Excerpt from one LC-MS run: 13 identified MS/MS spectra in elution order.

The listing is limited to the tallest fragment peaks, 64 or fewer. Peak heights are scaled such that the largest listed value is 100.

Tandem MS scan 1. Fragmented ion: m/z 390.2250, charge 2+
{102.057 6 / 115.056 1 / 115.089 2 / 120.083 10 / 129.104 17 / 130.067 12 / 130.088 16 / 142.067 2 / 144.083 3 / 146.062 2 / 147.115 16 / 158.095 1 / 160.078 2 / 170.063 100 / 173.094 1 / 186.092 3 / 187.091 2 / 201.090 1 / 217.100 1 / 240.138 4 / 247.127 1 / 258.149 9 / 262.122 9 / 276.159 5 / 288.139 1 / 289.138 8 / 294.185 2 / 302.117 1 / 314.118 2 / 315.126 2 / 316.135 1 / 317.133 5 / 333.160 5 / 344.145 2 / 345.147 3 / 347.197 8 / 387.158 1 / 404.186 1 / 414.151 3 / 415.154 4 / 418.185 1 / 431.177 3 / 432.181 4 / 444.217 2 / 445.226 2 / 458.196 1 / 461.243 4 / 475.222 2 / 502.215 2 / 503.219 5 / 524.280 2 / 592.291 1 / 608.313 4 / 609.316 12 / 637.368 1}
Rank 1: AAITEFK 95%
Formula: C36H58N8O11 | Matched intensity: 15% | Bond coverage: 4 of 6 | Neutral mass: 778.435 Da | Residues whose order the peaks leave open: T4-E5
Ions assigned: 115.089 (a(2)); 120.083 (imm F); 130.088 (y(1)-NH3); 147.115 (y(1)); 294.185 (y(2)); 524.280 (y(4)); 637.368 (y(5))

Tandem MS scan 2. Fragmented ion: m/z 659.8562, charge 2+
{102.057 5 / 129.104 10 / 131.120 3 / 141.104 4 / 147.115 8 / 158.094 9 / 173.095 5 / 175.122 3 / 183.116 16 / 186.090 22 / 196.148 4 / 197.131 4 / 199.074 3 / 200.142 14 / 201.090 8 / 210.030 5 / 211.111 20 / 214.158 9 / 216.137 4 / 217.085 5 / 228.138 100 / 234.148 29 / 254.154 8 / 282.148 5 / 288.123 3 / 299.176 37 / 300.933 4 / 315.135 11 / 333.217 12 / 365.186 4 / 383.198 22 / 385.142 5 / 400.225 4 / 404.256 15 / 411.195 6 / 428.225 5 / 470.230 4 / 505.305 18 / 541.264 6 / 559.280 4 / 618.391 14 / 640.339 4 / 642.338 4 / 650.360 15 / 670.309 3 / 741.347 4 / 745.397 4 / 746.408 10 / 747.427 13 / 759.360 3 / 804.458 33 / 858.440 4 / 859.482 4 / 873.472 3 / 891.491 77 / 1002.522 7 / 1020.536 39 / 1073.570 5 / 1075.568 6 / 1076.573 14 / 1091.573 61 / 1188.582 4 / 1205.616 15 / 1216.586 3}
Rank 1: INAESGELTAVSK 99%
Formula: C55H95N15O22 | Matched intensity: 76% | Bond coverage: 11 of 12 | Neutral mass: 1317.698 Da | Residues whose order the peaks leave open: G6-E7
Ions assigned: 102.057 (imm E); 129.104 (y(1)-H2O); 147.115 (y(1)); 158.094 (int. NA-CO); 173.095 (int. TA); 186.090 (int. NA); 199.074 (int. ES-H2O); 200.142 (a(2)); 201.090 (int. AE); 211.111 (b(2)-NH3); 216.137 (y(2)-H2O); 217.085 (int. ES); 228.138 (b(2)); 234.148 (y(2)); 282.148 (b(3)-NH3); 288.123 (int. AES); 299.176 (b(3)); 315.135 (int. NAE); 333.217 (y(3)); 400.225 (a(4)); 404.256 (y(4)); 411.195 (b(4)-NH3); 428.225 (b(4)); 505.305 (y(5)); 618.391 (y(6)); 804.458 (y(8)); 873.472 (y(9)-H2O); 891.491 (y(9)); 1002.522 (y(10)-H2O); 1020.536 (y(10)); 1073.570 (y(11)-H2O); 1091.573 (y(11)); 1188.582 (y(12)-NH3); 1205.616 (y(12))

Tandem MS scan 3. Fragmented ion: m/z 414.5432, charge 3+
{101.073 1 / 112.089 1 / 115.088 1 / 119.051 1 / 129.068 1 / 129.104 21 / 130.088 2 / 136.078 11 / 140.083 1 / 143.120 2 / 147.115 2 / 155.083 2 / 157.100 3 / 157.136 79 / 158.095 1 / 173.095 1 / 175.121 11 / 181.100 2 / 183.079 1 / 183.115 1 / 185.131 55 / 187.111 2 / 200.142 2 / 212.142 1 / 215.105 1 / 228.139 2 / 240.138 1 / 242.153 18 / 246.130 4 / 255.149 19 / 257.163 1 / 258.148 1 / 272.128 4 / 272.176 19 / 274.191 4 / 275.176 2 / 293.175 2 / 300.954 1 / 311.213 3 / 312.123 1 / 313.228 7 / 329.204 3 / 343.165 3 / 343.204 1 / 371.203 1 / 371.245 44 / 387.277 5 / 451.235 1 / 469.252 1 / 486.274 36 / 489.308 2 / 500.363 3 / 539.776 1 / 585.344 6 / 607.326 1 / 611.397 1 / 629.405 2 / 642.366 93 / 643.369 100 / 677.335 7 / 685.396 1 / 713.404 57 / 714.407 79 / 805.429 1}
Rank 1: YC[Carbamidomethyl]IKPEFER 90%
Formula: C56H84N14O16S | Matched intensity: 5% | Bond coverage: 5 of 8 | Neutral mass: 1240.608 Da | Residues whose order the peaks leave open: C2-I3, P5-E6, F7-E8
Ions assigned: 112.089 (imm R-NH3); 136.078 (imm Y); 158.095 (y(1)-NH3); 175.121 (y(1)); 451.235 (y(3)); 539.776 (y(8) 2+); 677.335 (y(5)); 805.429 (y(6))
Probable second peptide in the scan: IAGVDVPR, 2+, precursor 413.75. Ions: 185.131 (b(2)); 242.153 (b(3)); 272.176 (y(2)); 371.245 (y(3)); 486.274 (y(4)); 585.344 (y(5)); 642.366 (y(6)); 713.404 (y(7))

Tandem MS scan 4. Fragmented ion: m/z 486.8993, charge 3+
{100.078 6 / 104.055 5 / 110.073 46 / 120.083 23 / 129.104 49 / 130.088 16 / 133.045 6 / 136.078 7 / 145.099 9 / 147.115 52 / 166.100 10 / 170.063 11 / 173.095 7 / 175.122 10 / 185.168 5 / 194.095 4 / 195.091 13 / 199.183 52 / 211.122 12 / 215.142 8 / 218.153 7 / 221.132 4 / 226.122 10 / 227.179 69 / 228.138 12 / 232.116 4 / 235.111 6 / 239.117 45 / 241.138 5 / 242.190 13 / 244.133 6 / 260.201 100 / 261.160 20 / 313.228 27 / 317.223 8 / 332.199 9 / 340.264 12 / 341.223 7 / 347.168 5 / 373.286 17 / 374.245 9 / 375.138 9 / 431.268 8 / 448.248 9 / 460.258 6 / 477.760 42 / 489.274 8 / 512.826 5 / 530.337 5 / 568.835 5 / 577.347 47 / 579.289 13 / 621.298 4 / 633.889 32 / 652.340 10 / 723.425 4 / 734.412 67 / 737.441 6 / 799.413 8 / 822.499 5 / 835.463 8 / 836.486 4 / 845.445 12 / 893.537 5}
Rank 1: KTEFDC[Carbamidomethyl]VMTEAK 90%
Formula: C61H99N15O22S2 | Matched intensity: 17% | Bond coverage: 5 of 11 | Neutral mass: 1457.676 Da | Residues whose order the peaks leave open: K1-D5, C6-V7, T9-E10
Ions assigned: 104.055 (imm M); 120.083 (imm F); 129.104 (y(1)-H2O); 130.088 (y(1)-NH3); 133.045 (imm C(cam)); 147.115 (y(1)); 218.153 (y(2)); 448.248 (y(4)); 579.289 (y(5)); 621.298 (b(5))

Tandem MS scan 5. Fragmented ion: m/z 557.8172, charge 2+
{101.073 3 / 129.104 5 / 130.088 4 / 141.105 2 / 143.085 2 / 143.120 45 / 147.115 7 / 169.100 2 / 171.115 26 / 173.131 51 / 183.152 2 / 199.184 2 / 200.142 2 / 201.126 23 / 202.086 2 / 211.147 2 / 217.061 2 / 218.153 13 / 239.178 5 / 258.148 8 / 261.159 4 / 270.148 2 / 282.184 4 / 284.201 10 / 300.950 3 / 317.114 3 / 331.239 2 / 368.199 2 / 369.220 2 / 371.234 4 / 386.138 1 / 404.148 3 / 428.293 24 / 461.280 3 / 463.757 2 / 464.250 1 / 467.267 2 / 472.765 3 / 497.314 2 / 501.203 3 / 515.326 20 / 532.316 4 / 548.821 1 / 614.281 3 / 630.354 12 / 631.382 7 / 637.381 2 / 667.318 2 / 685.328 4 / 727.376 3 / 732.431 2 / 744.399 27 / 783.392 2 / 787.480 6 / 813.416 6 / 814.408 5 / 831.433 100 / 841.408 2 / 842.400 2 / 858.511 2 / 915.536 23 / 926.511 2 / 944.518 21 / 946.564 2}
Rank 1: GLISNDSPIAK 99%
Formula: C48H83N13O17 | Matched intensity: 71% | Bond coverage: 9 of 10 | Neutral mass: 1113.620 Da | Residues whose order the peaks leave open: G1-L2
Ions assigned: 129.104 (y(1)-H2O); 130.088 (y(1)-NH3); 143.120 (a(2)); 147.115 (y(1)); 171.115 (b(2)); 183.152 (int. PI-CO); 200.142 (y(2)-H2O); 201.126 (y(2)-NH3); 202.086 (int. SN); 211.147 (int. PI); 218.153 (y(2)); 282.184 (int. PIA); 284.201 (b(3)); 317.114 (int. SND); 331.239 (y(3)); 369.220 (int. SPIA); 371.234 (b(4)); 404.148 (int. SNDS); 428.293 (y(4)); 463.757 (y(9)-H2O 2+); 464.250 (y(9)-NH3 2+); 467.267 (b(5)-H2O); 472.765 (y(9) 2+); 497.314 (y(5)-H2O); 515.326 (y(5)); 630.354 (y(6)); 727.376 (y(7)-NH3); 744.399 (y(7)); 813.416 (y(8)-H2O); 814.408 (y(8)-NH3); 831.433 (y(8)); 926.511 (y(9)-H2O); 944.518 (y(9))

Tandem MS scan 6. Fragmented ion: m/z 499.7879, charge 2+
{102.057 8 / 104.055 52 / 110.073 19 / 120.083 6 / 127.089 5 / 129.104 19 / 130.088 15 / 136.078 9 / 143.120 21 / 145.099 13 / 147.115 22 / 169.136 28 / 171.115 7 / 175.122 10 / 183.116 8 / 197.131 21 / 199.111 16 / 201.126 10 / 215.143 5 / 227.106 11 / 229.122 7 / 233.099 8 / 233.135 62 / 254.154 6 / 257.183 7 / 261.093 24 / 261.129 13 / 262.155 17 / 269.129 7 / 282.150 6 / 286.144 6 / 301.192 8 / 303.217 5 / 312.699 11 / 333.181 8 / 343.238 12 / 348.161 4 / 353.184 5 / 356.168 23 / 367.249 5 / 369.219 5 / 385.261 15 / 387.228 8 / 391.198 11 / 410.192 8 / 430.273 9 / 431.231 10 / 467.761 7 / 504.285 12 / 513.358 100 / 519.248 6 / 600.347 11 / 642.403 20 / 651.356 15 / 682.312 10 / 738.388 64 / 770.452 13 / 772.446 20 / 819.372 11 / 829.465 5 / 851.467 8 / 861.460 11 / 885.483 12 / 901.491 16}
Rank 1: LDGIEGIGPK 90%
Formula: C44H75N11O15 | Matched intensity: 14% | Bond coverage: 6 of 9 | Neutral mass: 997.561 Da | Residues whose order the peaks leave open: E5-I7, G8-P9
Ions assigned: 102.057 (imm E); 129.104 (y(1)-H2O); 130.088 (y(1)-NH3); 147.115 (y(1)); 201.126 (a(2)); 229.122 (b(2)); 286.144 (b(3)); 301.192 (y(3)); 600.347 (y(6)); 770.452 (y(8)); 885.483 (y(9))
Probable second peptide in the scan: M[Oxidation]ISFIESR, 2+, precursor 499.76. Ions: 175.122 (y(1)); 261.129 (b(2)); 262.155 (y(2)); 348.161 (b(3)); 391.198 (y(3)); 504.285 (y(4)); 651.356 (y(5)); 738.388 (y(6))

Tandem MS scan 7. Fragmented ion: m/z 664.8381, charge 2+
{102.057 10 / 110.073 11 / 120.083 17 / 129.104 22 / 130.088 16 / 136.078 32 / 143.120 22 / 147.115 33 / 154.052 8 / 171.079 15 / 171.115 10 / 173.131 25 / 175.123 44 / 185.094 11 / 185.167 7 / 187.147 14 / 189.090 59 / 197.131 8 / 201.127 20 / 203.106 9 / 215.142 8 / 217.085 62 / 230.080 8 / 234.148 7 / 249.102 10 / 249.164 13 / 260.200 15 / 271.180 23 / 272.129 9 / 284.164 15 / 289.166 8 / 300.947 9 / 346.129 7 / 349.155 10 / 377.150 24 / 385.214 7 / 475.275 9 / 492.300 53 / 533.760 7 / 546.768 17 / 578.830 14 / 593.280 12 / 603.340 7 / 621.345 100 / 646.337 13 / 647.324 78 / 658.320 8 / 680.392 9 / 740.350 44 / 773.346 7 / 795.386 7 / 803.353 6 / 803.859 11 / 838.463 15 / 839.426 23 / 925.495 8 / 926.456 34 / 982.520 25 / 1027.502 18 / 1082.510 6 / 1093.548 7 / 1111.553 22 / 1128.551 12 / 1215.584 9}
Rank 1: LSTTSVFNNSMK 99%
Formula: C56H93N15O20S | Matched intensity: 25% | Bond coverage: 8 of 11 | Neutral mass: 1327.662 Da | Residues whose order the peaks leave open: N8-M11
Ions assigned: 120.083 (imm F); 129.104 (y(1)-H2O); 130.088 (y(1)-NH3); 147.115 (y(1)); 173.131 (a(2)); 201.127 (b(2)); 284.164 (b(3)-H2O); 385.214 (b(4)-H2O); 593.280 (y(5)); 740.350 (y(6)); 839.426 (y(7)); 926.456 (y(8)); 1027.502 (y(9)); 1128.551 (y(10)); 1215.584 (y(11))

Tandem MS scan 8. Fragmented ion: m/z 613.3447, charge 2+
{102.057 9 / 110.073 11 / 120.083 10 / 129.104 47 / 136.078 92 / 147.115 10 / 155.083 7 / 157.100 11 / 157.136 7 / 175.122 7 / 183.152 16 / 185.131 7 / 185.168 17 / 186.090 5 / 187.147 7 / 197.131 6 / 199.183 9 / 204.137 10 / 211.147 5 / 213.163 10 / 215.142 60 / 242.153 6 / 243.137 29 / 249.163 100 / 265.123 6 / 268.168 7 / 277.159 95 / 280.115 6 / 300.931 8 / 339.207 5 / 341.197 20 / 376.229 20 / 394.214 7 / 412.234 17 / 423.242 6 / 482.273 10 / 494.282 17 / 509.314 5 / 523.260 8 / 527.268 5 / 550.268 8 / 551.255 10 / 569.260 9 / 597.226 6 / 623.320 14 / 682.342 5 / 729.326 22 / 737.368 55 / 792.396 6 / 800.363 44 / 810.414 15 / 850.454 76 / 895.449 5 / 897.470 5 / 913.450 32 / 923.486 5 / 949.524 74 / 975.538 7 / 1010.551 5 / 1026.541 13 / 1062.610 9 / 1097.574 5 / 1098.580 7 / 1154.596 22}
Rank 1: YLVLNEATFR 99%
Formula: C57H88N14O16 | Matched intensity: 51% | Bond coverage: 8 of 9 | Neutral mass: 1224.675 Da | Residues whose order the peaks leave open: T8-F9
Ions assigned: 102.057 (imm E); 120.083 (imm F); 136.078 (imm Y); 175.122 (y(1)); 185.168 (int. LV-CO); 213.163 (int. LV); 249.163 (a(2)); 277.159 (b(2)); 376.229 (b(3)); 423.242 (y(3)); 494.282 (y(4)); 623.320 (y(5)); 737.368 (y(6)); 850.454 (y(7)); 949.524 (y(8)); 1062.610 (y(9))
Probable second peptide in the scan: IEGDGPIGAIIADSDAHGK, 3+, precursor 612.65. Ions: 147.115 (y(1)); 204.137 (y(2)); 243.137 (b(2)); 341.197 (y(3)); 412.234 (y(4)); 527.268 (y(5)); 729.326 (y(7)); 800.363 (y(8)); 810.414 (b(9)); 913.450 (y(9)); 1026.541 (y(10)); 1097.574 (y(11)); 1154.596 (y(12))

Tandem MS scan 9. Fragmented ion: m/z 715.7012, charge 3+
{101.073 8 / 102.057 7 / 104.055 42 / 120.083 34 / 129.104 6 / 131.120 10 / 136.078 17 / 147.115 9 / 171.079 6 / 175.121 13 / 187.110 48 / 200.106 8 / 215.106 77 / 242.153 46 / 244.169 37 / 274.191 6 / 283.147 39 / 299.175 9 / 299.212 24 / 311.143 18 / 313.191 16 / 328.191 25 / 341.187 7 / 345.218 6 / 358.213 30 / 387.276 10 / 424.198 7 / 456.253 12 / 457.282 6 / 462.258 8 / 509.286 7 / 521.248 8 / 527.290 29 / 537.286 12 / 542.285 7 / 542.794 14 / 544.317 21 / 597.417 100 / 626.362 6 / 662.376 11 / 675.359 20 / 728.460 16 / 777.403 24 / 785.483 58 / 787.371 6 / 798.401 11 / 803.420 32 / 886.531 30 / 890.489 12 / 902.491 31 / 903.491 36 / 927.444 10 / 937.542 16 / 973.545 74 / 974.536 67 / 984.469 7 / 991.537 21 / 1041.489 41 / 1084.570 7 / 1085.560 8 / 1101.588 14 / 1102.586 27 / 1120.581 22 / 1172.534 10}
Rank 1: ATNHLGGFEGGMSTGMPIIVR 99%
Formula: C92H149N27O28S2 | Matched intensity: 32% | Bond coverage: 14 of 20 | Neutral mass: 2144.082 Da | Residues whose order the peaks leave open: A1-H4, G6-F8, P17-I18
Ions assigned: 102.057 (imm E); 104.055 (imm M); 120.083 (imm F); 175.121 (y(1)); 274.191 (y(2)); 299.212 (y(5) 2+); 387.276 (y(3)); 424.198 (b(4)); 521.248 (b(11) 2+); 537.286 (b(5)); 597.417 (y(5)); 728.460 (y(6)); 785.483 (y(7)); 798.401 (b(8)); 886.531 (y(8)); 927.444 (b(9)); 984.469 (b(10)); 1041.489 (b(11)); 1172.534 (b(12))
Probable second peptide in the scan: DVLQAVQMSVNPK, 2+, precursor 714.89. Ions: 147.115 (y(1)); 215.106 (b(2)); 244.169 (y(2)); 328.191 (b(3)); 358.213 (y(3)); 456.253 (b(4)); 457.282 (y(4)); 527.290 (b(5)); 544.317 (y(5)); 626.362 (b(6)); 675.359 (y(6)); 803.420 (y(7)); 902.491 (y(8)); 1101.588 (y(10))

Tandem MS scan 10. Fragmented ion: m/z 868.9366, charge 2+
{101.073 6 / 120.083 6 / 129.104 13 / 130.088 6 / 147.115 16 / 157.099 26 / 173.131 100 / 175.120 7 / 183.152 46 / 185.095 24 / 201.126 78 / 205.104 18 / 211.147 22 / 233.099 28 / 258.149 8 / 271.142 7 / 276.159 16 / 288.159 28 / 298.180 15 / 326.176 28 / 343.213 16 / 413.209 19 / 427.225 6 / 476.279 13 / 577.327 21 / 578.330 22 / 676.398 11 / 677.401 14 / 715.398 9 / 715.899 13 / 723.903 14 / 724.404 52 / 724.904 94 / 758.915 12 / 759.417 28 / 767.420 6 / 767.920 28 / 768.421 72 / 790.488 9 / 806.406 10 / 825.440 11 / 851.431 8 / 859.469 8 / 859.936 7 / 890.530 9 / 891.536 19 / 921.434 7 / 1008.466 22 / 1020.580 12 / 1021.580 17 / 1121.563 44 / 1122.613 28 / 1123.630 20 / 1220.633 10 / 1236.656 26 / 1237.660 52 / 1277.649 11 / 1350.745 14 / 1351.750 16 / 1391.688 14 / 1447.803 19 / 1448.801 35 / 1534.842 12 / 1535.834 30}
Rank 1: TMINGVLSDWNYPAR 90%
Formula: C77H117N21O23S | Matched intensity: 14% | Bond coverage: 10 of 14 | Neutral mass: 1735.859 Da | Residues whose order the peaks leave open: T1-M2, W10-Y12, P13-A14
Ions assigned: 175.120 (y(1)); 205.104 (a(2)); 233.099 (b(2)); 343.213 (y(3)); 806.406 (y(6)); 859.936 (parent-H2O 2+); 921.434 (y(7)); 1008.466 (y(8)); 1121.563 (y(9)); 1220.633 (y(10)); 1277.649 (y(11)); 1391.688 (y(12))

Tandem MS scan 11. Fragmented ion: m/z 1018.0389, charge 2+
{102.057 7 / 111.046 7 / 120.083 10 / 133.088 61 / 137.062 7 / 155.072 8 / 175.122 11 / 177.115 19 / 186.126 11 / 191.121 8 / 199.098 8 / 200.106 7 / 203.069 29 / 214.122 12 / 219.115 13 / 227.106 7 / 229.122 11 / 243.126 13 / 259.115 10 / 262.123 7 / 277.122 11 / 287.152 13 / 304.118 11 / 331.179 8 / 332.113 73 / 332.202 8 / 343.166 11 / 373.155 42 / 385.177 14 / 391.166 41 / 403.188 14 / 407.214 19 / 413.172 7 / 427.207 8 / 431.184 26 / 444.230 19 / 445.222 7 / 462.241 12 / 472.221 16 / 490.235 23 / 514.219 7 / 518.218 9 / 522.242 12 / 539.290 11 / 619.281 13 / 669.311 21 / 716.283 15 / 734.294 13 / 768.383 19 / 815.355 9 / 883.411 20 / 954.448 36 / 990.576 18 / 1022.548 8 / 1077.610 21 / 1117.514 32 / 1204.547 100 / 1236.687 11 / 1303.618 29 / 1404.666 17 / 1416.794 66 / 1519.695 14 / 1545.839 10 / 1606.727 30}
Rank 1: EFNVEPEISPQLIATGYK 90%
Formula: C93H143N21O30 | Matched intensity: 27% | Bond coverage: 7 of 17 | Neutral mass: 2034.063 Da | Residues whose order the peaks leave open: E1-F2, P6-I8, P10-I13, A14-K18
Ions assigned: 102.057 (a(1)); 120.083 (imm F); 259.115 (b(2)-H2O); 277.122 (b(2)); 343.166 (int. NVE); 373.155 (b(3)-H2O); 391.166 (b(3)); 462.241 (a(4)); 472.221 (b(4)-H2O); 490.235 (b(4)); 539.290 (y(5)); 619.281 (b(5)); 990.576 (y(9)); 1077.610 (y(10)); 1416.794 (y(13)); 1545.839 (y(14))
Probable second peptide in the scan: SDEVSDTVSYADVFDTMR, 2+, precursor 1018.95. Ions: 175.122 (y(1)); 203.069 (b(2)); 332.113 (b(3)); 407.214 (y(3)); 431.184 (b(4)); 518.218 (b(5)); 522.242 (y(4)); 669.311 (y(5)); 734.294 (b(7)); 768.383 (y(6)); 883.411 (y(7)); 954.448 (y(8)); 1117.514 (y(9)); 1204.547 (y(10)); 1303.618 (y(11)); 1404.666 (y(12)); 1519.695 (y(13)); 1606.727 (y(14))

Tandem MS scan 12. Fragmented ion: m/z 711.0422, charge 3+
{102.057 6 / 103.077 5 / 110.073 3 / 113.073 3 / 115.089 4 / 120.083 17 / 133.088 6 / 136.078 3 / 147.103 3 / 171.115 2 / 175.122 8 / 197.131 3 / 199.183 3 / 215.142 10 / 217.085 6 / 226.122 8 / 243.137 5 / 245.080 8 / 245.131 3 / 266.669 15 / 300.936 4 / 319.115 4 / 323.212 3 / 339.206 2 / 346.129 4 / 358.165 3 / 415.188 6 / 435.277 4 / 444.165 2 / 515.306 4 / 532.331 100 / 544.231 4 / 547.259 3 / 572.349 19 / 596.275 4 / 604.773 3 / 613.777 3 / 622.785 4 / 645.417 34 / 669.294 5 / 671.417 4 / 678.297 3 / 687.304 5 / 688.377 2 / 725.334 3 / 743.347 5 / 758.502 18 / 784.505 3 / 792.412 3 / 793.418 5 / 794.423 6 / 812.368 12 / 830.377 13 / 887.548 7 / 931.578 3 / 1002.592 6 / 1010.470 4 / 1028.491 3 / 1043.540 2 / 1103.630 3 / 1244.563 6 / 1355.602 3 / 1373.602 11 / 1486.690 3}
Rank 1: ELSEHFSPTTDELLPFLR 99%
Formula: C97H147N23O31 | Matched intensity: 75% | Bond coverage: 11 of 17 | Neutral mass: 2130.105 Da | Residues whose order the peaks leave open: E1-L2, S3-H5, P8-T9, T10-D11, F16-L17
Ions assigned: 102.057 (a(1)); 110.073 (imm H); 120.083 (imm F); 175.122 (y(1)); 215.142 (a(2)); 217.085 (int. SE); 243.137 (b(2)); 245.080 (int. DE); 245.131 (int. PF); 266.669 (y(4) 2+); 323.212 (y(5) 2+); 346.129 (int. TDE); 358.165 (int. DEL); 415.188 (int. PTTD); 435.277 (y(3)); 515.306 (y(4)-NH3); 532.331 (y(4)); 544.231 (int. PTTDE); 596.275 (b(5)); 613.777 (b(11)-H2O 2+); 622.785 (b(11) 2+); 645.417 (y(5)); 678.297 (b(12)-H2O 2+); 687.304 (b(12) 2+); 725.334 (b(6)-H2O); 743.347 (b(6)); 758.502 (y(6)); 812.368 (b(7)-H2O); 830.377 (b(7)); 887.548 (y(7)); 1010.470 (b(9)-H2O); 1028.491 (b(9)); 1103.630 (y(9)); 1244.563 (b(11)); 1355.602 (b(12)-H2O); 1373.602 (b(12)); 1486.690 (b(13))

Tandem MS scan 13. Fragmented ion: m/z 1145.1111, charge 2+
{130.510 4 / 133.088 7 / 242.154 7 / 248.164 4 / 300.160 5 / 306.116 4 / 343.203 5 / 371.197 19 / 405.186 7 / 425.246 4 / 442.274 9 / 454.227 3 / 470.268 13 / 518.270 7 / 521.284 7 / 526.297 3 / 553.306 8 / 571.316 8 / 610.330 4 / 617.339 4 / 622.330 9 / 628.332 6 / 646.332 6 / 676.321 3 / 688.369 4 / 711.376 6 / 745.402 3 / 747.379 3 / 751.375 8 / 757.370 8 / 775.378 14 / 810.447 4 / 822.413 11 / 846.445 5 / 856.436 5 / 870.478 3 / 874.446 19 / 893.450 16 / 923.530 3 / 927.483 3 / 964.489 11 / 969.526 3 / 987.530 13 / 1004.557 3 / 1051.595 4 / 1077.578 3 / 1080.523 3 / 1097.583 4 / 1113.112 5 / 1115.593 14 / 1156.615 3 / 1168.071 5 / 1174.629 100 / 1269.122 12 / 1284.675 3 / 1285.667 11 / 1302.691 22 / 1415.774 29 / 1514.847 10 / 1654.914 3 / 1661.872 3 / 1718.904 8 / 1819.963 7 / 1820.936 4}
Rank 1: AGLEVTGM[Oxidation]VLQPLAAAETC[Carbamidomethyl]LTK 99%
Formula: C98H169N25O33S2 | Matched intensity: 84% | Bond coverage: 17 of 21 | Neutral mass: 2288.208 Da | Residues whose order the peaks leave open: A1-L3, C19-L20, T21-K22
Ions assigned: 242.154 (b(3)); 248.164 (y(2)); 300.160 (int. GLE); 306.116 (int. TGM[Oxidation]); 343.203 (a(4)); 371.197 (b(4)); 405.186 (int. VTGM[Oxidation]); 442.274 (a(5)); 470.268 (b(5)); 521.284 (y(4)); 553.306 (b(6)-H2O); 571.316 (b(6)); 610.330 (b(7)-H2O); 622.330 (y(5)); 711.376 (b(8)-CH4SO); 747.379 (a(8)); 751.375 (y(6)); 757.370 (b(8)-H2O); 775.378 (b(8)); 810.447 (b(9)-CH4SO); 822.413 (y(7)); 846.445 (a(9)); 856.436 (b(9)-H2O); 874.446 (b(9)); 893.450 (y(8)); 923.530 (b(10)-CH4SO); 964.489 (y(9)); 969.526 (b(10)-H2O); 987.530 (b(10)); 1051.595 (b(11)-CH4SO); 1077.578 (y(10)); 1097.583 (b(11)-H2O); 1113.112 (parent-CH4SO 2+); 1115.593 (b(11)); 1156.615 (y(11)-H2O); 1174.629 (y(11)); 1284.675 (y(12)-H2O); 1285.667 (y(12)-NH3); 1302.691 (y(12)); 1415.774 (y(13)); 1514.847 (y(14)); 1654.914 (y(16)-CH4SO); 1661.872 (y(15)); 1718.904 (y(16)); 1819.963 (y(17))

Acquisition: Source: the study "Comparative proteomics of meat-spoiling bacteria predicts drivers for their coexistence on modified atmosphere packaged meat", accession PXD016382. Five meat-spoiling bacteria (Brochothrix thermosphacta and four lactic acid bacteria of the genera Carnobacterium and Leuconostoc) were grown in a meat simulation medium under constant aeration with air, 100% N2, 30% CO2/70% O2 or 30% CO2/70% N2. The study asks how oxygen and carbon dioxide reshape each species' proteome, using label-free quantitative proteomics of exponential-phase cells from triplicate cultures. Experimental condition: material: bacterial cells; medium: meat simulation medium; time: exponential growth phase. Peptides were produced with trypsin as the protease. The instrument was Q Exactive HF-X, and the fragmentation method was HCD.